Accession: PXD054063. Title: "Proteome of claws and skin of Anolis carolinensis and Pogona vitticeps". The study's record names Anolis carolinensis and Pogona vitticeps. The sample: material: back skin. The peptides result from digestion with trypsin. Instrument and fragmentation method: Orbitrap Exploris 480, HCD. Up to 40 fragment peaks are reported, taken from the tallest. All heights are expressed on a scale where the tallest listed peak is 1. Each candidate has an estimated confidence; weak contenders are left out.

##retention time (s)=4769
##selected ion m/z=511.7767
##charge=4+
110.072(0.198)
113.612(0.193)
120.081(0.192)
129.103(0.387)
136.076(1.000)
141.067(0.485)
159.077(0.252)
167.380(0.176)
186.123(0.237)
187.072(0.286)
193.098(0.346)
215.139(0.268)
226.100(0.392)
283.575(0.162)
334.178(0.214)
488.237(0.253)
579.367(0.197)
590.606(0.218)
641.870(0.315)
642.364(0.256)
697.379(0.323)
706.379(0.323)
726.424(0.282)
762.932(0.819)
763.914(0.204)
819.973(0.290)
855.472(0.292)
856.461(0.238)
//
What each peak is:
  579.367 y4
  726.424 y5
  855.472 y6
  641.870 y10++
  706.379 y11++
  762.932 y12++
  187.072 b2
  129.103 y1-H2O
  697.379 y11-H2O++
  159.077 a2
  186.123 int(GK)
  334.178 int(GYL)
  120.081 F immonium
  136.076 Y immonium
Match: ADGYLLEGKELEFYLRK, probability 0.45; ADGYILEGKELEFYLRK, probability 0.45
Precursor neutral mass: 2043.078 Da